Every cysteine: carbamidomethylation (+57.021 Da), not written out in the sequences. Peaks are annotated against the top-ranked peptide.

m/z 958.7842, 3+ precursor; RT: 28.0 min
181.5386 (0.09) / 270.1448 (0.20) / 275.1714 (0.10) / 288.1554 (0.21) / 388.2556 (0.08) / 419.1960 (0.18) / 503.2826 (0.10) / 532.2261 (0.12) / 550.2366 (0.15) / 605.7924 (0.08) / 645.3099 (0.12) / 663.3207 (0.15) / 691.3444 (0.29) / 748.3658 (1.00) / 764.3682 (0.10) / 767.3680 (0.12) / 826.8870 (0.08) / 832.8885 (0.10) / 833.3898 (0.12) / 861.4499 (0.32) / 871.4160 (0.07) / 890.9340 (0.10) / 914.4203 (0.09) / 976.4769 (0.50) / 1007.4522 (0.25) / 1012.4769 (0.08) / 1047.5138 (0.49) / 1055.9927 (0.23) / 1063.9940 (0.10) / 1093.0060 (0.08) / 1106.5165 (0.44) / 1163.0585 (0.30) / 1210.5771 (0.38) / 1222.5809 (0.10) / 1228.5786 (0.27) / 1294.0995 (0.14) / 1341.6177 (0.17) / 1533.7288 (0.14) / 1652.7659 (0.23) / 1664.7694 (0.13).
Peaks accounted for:
y7: 748.37
y9: 976.48
y10: 1047.51
y20^2: 1106.52
y11: 1210.58
y8: 861.45
y21^2: 1163.06
y6: 691.34
y22^2: 1228.58
b18^2: 1007.45
y19^2: 1055.99
y15: 1652.77
b3: 288.16
b3-H2O: 270.14
b4: 419.20
y12: 1341.62
b5: 550.24
b6: 663.32
y23^2: 1294.10
b14: 1533.73
b15: 1664.77
b8-H2O: 833.39
b6-H2O: 645.31
b14^2: 767.37
b5-H2O: 532.23
y2: 275.17
y16^2: 890.93
b19^2: 1063.99
b7: 764.37
y4: 503.28
b15^2: 832.89
b11: 1222.58
b16^2: 914.42
y3: 388.26
y18^2: 1012.48
y11^2: 605.79
y15^2: 826.89
Assignment: SSIMMLTSDQKPDVMYADIGGMDIQK (confidence 99%)
Theoretical neutral mass: 2873.3319 Da
Error: -0.4 ppm
Share of listed intensity explained: 97%
Bonds covered: 18 of 25
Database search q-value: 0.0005
Order not fixed by the main ion series: S1-I3, D9-Q10, P12-V14, G21-M22, Q25-K26

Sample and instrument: Taxon: Homo sapiens. Conditions of this sample: treatment: in situ SDA crosslinking with UV; fraction: SEC fraction 5. Proteolysis: trypsin. Spectrometer: Orbitrap Eclipse.